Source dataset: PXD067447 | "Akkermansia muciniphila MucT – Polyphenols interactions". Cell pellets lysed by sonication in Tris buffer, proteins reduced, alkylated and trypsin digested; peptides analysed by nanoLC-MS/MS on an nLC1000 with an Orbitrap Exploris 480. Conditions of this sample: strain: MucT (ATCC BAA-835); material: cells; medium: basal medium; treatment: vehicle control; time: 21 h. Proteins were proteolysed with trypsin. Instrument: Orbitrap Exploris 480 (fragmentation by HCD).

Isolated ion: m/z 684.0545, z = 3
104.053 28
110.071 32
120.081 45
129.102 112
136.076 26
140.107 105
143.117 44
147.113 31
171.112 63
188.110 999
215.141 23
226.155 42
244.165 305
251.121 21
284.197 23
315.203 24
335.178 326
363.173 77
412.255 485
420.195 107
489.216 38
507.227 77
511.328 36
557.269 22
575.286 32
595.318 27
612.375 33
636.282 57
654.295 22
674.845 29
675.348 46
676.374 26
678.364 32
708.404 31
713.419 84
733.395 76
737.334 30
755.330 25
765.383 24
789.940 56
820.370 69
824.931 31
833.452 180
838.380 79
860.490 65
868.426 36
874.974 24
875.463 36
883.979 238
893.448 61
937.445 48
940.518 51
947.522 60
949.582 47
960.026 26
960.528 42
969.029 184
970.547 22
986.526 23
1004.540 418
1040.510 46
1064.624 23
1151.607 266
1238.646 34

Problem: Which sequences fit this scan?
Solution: LGLTSLNLC[Propionamide]DKLLERYK
Confidence: very likely, 90%

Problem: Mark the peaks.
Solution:
y1: 147.113
y4: 595.318
y5: 708.404
y7: 949.582
y9: 1238.646
y10 2+: 676.374
y11 2+: 733.395
y12 2+: 789.940
y13 2+: 833.452
y14 2+: 883.979
y15 2+: 940.518
y16 2+: 969.029
b2: 171.112
b3: 284.197
b9: 986.526
y1-H2O: 129.102
y14-H2O 2+: 874.974
y14-NH3 2+: 875.463
y16-H2O 2+: 960.026
a2: 143.117
Imm-Y: 136.076
y16-H2O 2+ M+1: 960.528

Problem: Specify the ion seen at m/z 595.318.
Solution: You are looking at y4 at m/z 595.318, which corresponds to the last 4 residues (ERYK), charge 1+.

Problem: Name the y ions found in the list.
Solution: y1, y4, y5, y7, y9, y10, y11, y12, y13, y14, y15 and y16.

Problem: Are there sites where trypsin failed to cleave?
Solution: 2, C-terminal to K11 and R15.